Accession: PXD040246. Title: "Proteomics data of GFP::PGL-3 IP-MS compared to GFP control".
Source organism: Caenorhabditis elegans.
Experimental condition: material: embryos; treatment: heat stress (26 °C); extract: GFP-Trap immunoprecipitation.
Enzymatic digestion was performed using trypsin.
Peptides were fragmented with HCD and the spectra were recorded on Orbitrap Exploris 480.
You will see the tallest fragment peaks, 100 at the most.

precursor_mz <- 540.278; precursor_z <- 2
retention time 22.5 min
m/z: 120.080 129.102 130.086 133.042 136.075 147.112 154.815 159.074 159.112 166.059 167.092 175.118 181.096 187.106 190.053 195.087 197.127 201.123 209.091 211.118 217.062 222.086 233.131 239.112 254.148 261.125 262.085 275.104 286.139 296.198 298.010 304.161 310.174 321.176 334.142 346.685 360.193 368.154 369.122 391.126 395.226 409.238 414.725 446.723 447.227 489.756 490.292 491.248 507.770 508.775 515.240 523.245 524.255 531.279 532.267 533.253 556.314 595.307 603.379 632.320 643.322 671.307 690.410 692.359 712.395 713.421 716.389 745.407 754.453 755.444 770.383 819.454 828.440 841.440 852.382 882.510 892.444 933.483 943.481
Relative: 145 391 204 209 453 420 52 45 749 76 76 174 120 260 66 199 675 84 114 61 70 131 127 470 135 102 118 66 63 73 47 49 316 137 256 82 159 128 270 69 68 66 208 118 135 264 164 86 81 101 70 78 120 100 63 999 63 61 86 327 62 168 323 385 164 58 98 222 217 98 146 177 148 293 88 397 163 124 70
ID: THEGVFVYK
Chance of being right: 99%
Elemental formula: C51H74N12O14 | Calculated mass: 1078.5447 Da | Intensity explained: 29% | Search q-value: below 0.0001 | Species: Caenorhabditis elegans | Neutral mass: 1078.541 Da | Stretches of unproven order: G4-V5
Explained peaks: 120.080 (imm F) | 129.102 (y1-H2O) | 130.086 (y1-NH3) | 136.075 (imm Y) | 147.112 (y1) | 211.118 (a2) | 239.112 (b2) | 286.139 (EGV internal) | 304.161 (GVF internal) | 310.174 (y2) | 368.154 (b3) | 409.238 (y3) | 489.756 (y8(2+)) | 524.255 (b5) | 531.279 (precursor-H2O(2+)) | 556.314 (y4) | 671.307 (b6) | 712.395 (y6) | 770.383 (b7) | 841.440 (y7)